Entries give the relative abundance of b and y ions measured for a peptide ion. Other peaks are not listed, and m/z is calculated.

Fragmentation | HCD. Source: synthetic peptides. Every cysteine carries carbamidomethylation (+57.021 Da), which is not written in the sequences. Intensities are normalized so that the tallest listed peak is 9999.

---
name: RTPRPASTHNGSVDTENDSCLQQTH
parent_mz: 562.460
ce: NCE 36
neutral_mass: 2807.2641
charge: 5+
mz_array: [129.066, 156.077, 256.159, 257.124, 313.666, 373.532, 385.183, 392.539, 393.682, 421.550, 434.243, 454.573, 492.915, 502.773, 513.242, 526.597, 559.794, 569.612, 588.305, 607.626, 626.326, 631.821, 645.968, 681.355, 738.869, 786.356, 789.393, 853.914, 873.388, 910.935, 968.449]
intensity_array: [558, 5541, 751, 3964, 525, 1968, 1576, 2512, 873, 3474, 573, 1238, 9999, 2946, 2115, 2220, 1528, 1950, 1127, 745, 3105, 3117, 1284, 2076, 6005, 3066, 945, 1864, 2252, 474, 876]
label: ["y2^2+", "y1", "b4^2+", "y2", "y5^2+", "b10^3+", "y3", "b11^3+", "y6^2+", "b12^3+", "b8^2+", "b13^3+", "b14^3+", "b9^2+", "y4", "b15^3+", "b10^2+", "b16^3+", "b11^2+", "b17^3+", "y5", "b12^2+", "b18^3+", "b13^2+", "b14^2+", "y6", "b15^2+", "b16^2+", "y7", "b17^2+", "b18^2+"]

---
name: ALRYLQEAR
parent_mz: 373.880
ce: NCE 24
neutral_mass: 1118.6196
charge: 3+
mz_array: [171.118, 175.119, 185.128, 246.156, 252.132, 252.650, 309.192, 341.230, 373.221, 375.199, 468.257, 503.257, 504.293, 524.799, 616.341, 617.377, 745.436, 779.405, 874.478]
intensity_array: [229, 1828, 831, 6122, 217, 251, 693, 1827, 361, 9999, 9770, 7377, 3220, 7060, 642, 4787, 778, 311, 62]
label: ["b3^2+", "y1", "b2", "y2", "y4^2+", "b4^2+", "b5^2+", "b3", "b6^2+", "y3", "y7^2+", "y4", "b4", "y8^2+", "y5", "b5", "b6", "y6", "b7"]

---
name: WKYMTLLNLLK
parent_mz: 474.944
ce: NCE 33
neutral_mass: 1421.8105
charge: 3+
mz_array: [147.113, 187.144, 260.197, 300.708, 315.182, 355.670, 373.281, 478.245, 487.324, 600.408, 609.285, 618.873, 710.333, 713.492, 814.540, 823.417, 945.580, 1050.544, 1108.643]
intensity_array: [2485, 1037, 3774, 373, 893, 223, 2077, 961, 6533, 9999, 414, 329, 1598, 3357, 1632, 1005, 462, 70, 189]
label: ["y1", "y3^2+", "y2", "y5^2+", "b2", "b5^2+", "y3", "b3", "y4", "y5", "b4", "y10^2+", "b5", "y6", "y7", "b6", "y8", "b8", "y9"]

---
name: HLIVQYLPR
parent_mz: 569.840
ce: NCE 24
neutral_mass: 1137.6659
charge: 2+
mz_array: [175.119, 251.150, 272.172, 364.234, 385.256, 388.227, 463.303, 501.311, 548.319, 591.361, 676.378, 754.425, 775.446, 867.509, 888.530, 1001.614]
intensity_array: [179, 7826, 815, 2079, 315, 109, 625, 219, 638, 292, 1354, 229, 3786, 577, 9999, 2130]
label: ["y1", "b2", "y2", "b3", "y3", "y6^2+", "b4", "y8^2+", "y4", "b5", "y5", "b6", "y6", "b7", "y7", "y8"]

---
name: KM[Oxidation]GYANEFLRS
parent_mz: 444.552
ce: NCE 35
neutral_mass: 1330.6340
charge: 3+
mz_array: [106.050, 188.121, 248.615, 261.655, 262.151, 276.138, 284.133, 333.159, 341.155, 375.235, 405.676, 496.222, 522.303, 567.260, 651.346, 681.302, 765.389, 810.345, 836.426]
intensity_array: [503, 92, 21, 331, 2617, 458, 124, 262, 45, 9999, 81, 2245, 4631, 1429, 1297, 857, 291, 251, 23]
label: ["y1", "y3^2+", "b4^2+", "y4^2+", "y2", "b2", "b5^2+", "b3", "b6^2+", "y3", "b7^2+", "b4", "y4", "b5", "y5", "b6", "y6", "b7", "y7"]

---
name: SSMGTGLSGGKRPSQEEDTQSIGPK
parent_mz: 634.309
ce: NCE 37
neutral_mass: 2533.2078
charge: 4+
mz_array: [147.113, 175.071, 244.166, 301.187, 363.133, 414.271, 501.303, 605.306, 616.294, 629.362, 634.317, 672.012, 691.019, 708.336, 724.701, 730.409, 743.708, 786.387, 787.389, 816.399, 845.436, 850.434, 878.945, 902.910, 907.456, 950.972, 974.479, 1007.514, 1036.024, 1086.548, 1103.521, 1115.059, 1415.665]
intensity_array: [1423, 3447, 3034, 7973, 158, 1154, 1643, 250, 372, 583, 3061, 570, 1391, 208, 1215, 1911, 2103, 781, 835, 397, 1216, 606, 1351, 484, 4997, 9999, 857, 1087, 1899, 440, 460, 1055, 399]
label: ["y1", "b2", "y2", "y3", "b4", "y4", "y5", "y17^3+", "y11^2+", "y6", "y18^3+", "y19^3+", "y20^3+", "y13^2+", "y21^3+", "y7", "y22^3+", "y14^2+", "y23^3+", "y24^3+", "y8", "y15^2+", "y16^2+", "b18^2+", "y17^2+", "y18^2+", "y9", "y19^2+", "y20^2+", "y21^2+", "y10", "y22^2+", "y13"]

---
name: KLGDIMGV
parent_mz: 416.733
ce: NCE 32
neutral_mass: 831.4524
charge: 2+
mz_array: [118.086, 175.108, 242.186, 299.208, 306.148, 414.235, 527.319, 658.359, 715.381]
intensity_array: [6319, 9999, 362, 759, 768, 3405, 5984, 1207, 1000]
label: ["y1", "y2", "b2", "b3", "y3", "b4", "b5", "b6", "b7"]

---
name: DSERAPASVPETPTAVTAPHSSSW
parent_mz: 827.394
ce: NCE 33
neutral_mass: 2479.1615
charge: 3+
mz_array: [205.097, 292.129, 328.654, 364.172, 407.688, 436.698, 457.222, 466.193, 488.210, 505.749, 559.247, 603.252, 620.794, 620.801, 671.325, 700.305, 727.337, 755.363, 771.342, 784.373, 814.369, 855.421, 872.390, 913.437, 939.466, 971.458, 1042.495, 1139.533, 1139.559, 1143.543, 1240.580, 1240.596, 1341.643]
intensity_array: [540, 581, 99, 105, 521, 84, 228, 89, 553, 177, 689, 1176, 1714, 1714, 451, 6713, 767, 114, 1780, 672, 3066, 224, 2551, 9999, 110, 1363, 1056, 1518, 1518, 667, 3491, 3491, 238]
label: ["y1", "y2", "b6^2+", "b7^2+", "b8^2+", "y8^2+", "b9^2+", "y4", "b4", "b10^2+", "b5", "y5", "b12^2+", "y12^2+", "y13^2+", "y6", "b7", "b15^2+", "y7", "y15^2+", "b8", "b17^2+", "y8", "b9", "b19^2+", "y9", "y10", "b11", "y22^2+", "y11", "b12", "y12", "y13"]

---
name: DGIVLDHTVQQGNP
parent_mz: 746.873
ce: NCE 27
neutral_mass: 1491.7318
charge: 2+
mz_array: [116.071, 230.114, 286.140, 287.135, 385.208, 415.194, 475.751, 498.292, 539.780, 543.252, 603.809, 604.307, 613.319, 632.320, 689.341, 750.378, 851.426, 950.494, 995.454, 1078.553, 1108.538, 1206.611, 1207.607, 1263.633, 1377.676]
intensity_array: [9999, 1794, 6528, 1549, 2800, 1098, 184, 678, 1669, 649, 2013, 1042, 365, 3469, 1108, 910, 2084, 4982, 540, 7612, 646, 2573, 1712, 3017, 4704]
label: ["y1", "y2", "b3", "y3", "b4", "y4", "b9^2+", "b5", "b10^2+", "y5", "b11^2+", "y11^2+", "b6", "b12^2+", "b13^2+", "b7", "b8", "b9", "y9", "b10", "y10", "b11", "y11", "b12", "b13"]

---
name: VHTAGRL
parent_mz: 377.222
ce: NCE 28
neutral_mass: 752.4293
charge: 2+
mz_array: [132.102, 237.135, 311.675, 327.688, 338.182, 345.224, 416.262, 517.309, 654.368]
intensity_array: [439, 5292, 870, 3193, 1210, 307, 2556, 9999, 795]
label: ["y1", "b2", "b6^2+", "y6^2+", "b3", "y3", "y4", "y5", "y6"]

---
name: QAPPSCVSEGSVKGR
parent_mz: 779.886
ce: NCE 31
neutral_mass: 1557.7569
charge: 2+
mz_array: [175.119, 200.103, 232.140, 297.156, 539.769, 583.285, 603.357, 631.812, 680.338, 715.856, 732.400, 740.340, 819.432, 918.500, 1078.531, 1165.563, 1262.616, 1359.669]
intensity_array: [194, 143, 114, 231, 82, 91, 208, 687, 9999, 152, 89, 50, 460, 201, 186, 171, 655, 646]
label: ["y1", "b2", "y2", "b3", "y10^2+", "y11^2+", "y6", "y12^2+", "y13^2+", "y14^2+", "y7", "b7", "y8", "y9", "y10", "y11", "y12", "y13"]

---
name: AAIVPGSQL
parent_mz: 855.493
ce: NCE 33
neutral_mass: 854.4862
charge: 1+
mz_array: [132.102, 143.081, 256.166, 260.160, 347.193, 355.234, 404.214, 452.287, 501.267, 509.308, 596.340, 600.335, 724.399]
intensity_array: [9, 183, 3693, 586, 462, 309, 256, 37, 9999, 16, 38, 717, 38]
label: ["y1", "b2", "b3", "y2", "y3", "b4", "y4", "b5", "y5", "b6", "b7", "y6", "b8"]